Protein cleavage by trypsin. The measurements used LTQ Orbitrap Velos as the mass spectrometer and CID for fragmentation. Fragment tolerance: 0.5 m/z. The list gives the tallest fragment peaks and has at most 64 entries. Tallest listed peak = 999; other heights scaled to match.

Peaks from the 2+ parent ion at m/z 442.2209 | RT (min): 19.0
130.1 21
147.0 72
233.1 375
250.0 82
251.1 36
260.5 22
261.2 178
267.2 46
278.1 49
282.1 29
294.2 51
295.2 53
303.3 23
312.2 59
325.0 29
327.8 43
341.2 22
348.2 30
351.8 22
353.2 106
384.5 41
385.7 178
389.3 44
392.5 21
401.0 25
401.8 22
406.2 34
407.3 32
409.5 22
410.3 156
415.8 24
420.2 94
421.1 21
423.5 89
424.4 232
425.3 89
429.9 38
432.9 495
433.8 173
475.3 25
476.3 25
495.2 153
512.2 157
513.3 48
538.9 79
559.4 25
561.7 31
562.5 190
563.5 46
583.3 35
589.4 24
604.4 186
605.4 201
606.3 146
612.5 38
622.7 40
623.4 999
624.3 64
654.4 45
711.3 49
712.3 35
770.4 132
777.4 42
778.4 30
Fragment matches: {"y1 +K": 147.0, "y3 +NS": 348.2, "y4 +M[+15.9949]": 495.2, "y5 +Q": 623.4, "y6 +F": 770.4, "y6 2+": 385.7, "b2 +LF": 261.2, "b3 +Q": 389.3, "y1-NH3": 130.1, "y5-H2O": 605.4, "a2": 233.1, "p-H2O 2+": 432.9, "y5 M+1": 624.3}
Proposed sequence: LFQM[+15.9949]NSK
Certainty: leaning
Competing matches: M[+15.9949]ISM[+15.9949]KNK (doubtful)
More than one peptide fits the precursor and some of the fragments.
Observed mass: 882.427 Da